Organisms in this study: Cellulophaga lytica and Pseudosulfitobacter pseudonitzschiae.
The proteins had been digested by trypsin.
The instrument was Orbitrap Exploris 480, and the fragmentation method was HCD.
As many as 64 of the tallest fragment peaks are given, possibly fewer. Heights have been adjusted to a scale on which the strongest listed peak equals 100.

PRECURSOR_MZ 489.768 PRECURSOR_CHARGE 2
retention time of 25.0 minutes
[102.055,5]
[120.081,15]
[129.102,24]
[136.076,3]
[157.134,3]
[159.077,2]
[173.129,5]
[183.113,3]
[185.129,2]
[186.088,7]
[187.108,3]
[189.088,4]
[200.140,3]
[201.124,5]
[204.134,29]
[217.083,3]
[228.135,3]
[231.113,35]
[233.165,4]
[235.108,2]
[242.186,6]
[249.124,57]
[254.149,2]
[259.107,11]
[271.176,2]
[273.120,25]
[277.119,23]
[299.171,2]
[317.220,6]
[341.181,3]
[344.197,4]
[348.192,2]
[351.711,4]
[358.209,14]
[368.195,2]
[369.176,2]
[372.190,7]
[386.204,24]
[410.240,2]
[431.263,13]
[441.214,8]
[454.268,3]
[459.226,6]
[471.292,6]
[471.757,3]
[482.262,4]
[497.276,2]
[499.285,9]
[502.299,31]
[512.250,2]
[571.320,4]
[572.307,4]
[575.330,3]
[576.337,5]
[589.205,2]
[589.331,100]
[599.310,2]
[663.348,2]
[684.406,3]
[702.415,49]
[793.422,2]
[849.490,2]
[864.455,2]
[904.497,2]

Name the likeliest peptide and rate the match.
EFLSANIKG [near certain]

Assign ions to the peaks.
a1 (102.055); immonium F (120.081); int(SA) (159.077); int(LS-CO) (173.129); int(LS-H2O) (183.113); int(AN) (186.088); y2-NH3 (187.108); int(NI-CO) (200.140); int(LS) (201.124); y2 (204.134); int(NI) (228.135); int(IK) (242.186); a2 (249.124); b2-H2O (259.107); int(SAN) (273.120); b2 (277.119); int(ANI) (299.171); y3 (317.220); int(FLS) (348.192); y7²⁺ (351.711); b3-H2O (372.190); int(LSAN) (386.204); y4 (431.263); b4-H2O (459.226); y5 (502.299); y6-H2O (571.320); y6-NH3 (572.307); y6 (589.331); y7-H2O (684.406); y7 (702.415); y8 (849.490)

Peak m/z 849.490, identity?
At m/z 849.490 the ion is y8, which denotes the last 8 residues (FLSANIKG), charge 1+.

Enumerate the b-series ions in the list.
b2.

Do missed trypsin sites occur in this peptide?
The number of missed sites is 1: after K8.

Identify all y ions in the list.
y2, y3, y4, y5, y6, y7 and y8.